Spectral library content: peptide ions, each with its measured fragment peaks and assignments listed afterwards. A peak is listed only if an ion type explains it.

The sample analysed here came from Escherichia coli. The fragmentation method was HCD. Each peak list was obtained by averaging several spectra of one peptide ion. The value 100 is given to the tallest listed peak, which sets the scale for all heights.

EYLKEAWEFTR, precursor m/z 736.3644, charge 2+
```
(120.081 25.0) (Imm-F)
(136.076 40.1) (Imm-Y)
(175.119 39.6) (y1)
(242.186 24.9) (int(LK))
(265.118 46.4) (a2)
(293.113 61.2) (b2)
(423.234 16.8) (y3)
(533.770 29.2) (y8^2)
(552.278 16.3) (y4)
(590.315 23.0) (y9^2)
(645.328 27.0) (b5-18)
(727.356 65.5) (precursor-18^2)
(738.357 32.4) (y5)
(809.394 60.7) (y6)
(938.435 100.0) (y7)
(1066.531 48.6) (y8)
(1179.618 18.0) (y9)
```
Assignment confidence: almost certain, 99%

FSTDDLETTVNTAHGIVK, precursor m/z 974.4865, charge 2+
```
(147.113 23.1) (y1)
(207.113 19.7) (a2)
(229.155 100.0) (y2-17)
(235.108 22.5) (b2)
(246.181 22.8) (y2)
(332.109 34.6) (int(TDD))
(416.286 35.9) (y4)
(419.141 22.0) (int(STDD))
(553.345 41.0) (y5)
(566.209 26.7) (b5)
(624.386 18.7) (y6)
(839.476 54.9) (y8)
(938.544 36.2) (y9)
(1039.593 53.1) (y10)
(1140.639 93.9) (y11)
(1252.662 21.6) (y12-17)
(1269.681 74.1) (y12)
(1382.760 22.8) (y13)
```
Assignment confidence: almost certain, 99%

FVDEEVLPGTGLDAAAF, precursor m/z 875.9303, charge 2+
```
(166.086 60.8) (y1)
(219.149 40.0) (a2)
(237.123 35.9) (y2)
(247.145 21.7) (b2)
(256.129 14.5) (int(PGT))
(258.108 11.9) (int(DAA))
(286.139 10.5) (int(GLD))
(313.151 9.5) (int(PGTG))
(340.151 8.8) (int(EEV-18))
(358.162 14.0) (int(EEV))
(362.170 22.2) (b3)
(374.119 53.7) (int(DEE))
(491.214 12.4) (b4)
(541.261 100.0) (int(PGTGLD))
(620.255 39.0) (b5)
(691.331 10.9) (a6)
(719.323 37.5) (b6)
(832.410 26.8) (b7)
(919.451 82.3) (y10)
```
Assignment confidence: almost certain, 99%

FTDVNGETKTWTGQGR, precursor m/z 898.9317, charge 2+
```
(175.120 21.5) (y1)
(221.130 24.7) (a2)
(232.141 19.7) (y2)
(249.125 17.8) (b2)
(346.141 34.5) (b3-18)
(364.153 88.5) (b3)
(417.222 37.2) (y4)
(518.272 50.3) (y5)
(667.827 38.0) (y12^2)
(704.349 57.7) (y6)
(717.364 55.5) (y13^2)
(774.879 54.1) (y14^2)
(805.398 92.0) (y7)
(825.401 24.7) (y15^2)
(889.935 53.5) (precursor-18^2)
(890.432 100.0) (precursor-18^2+i)
(933.492 40.4) (y8)
(1034.542 80.9) (y9)
(1163.581 25.3) (y10)
(1220.609 75.2) (y11)
(1317.625 25.3) (y12-17)
(1334.659 88.4) (y12)
```
Assignment confidence: almost certain, 99%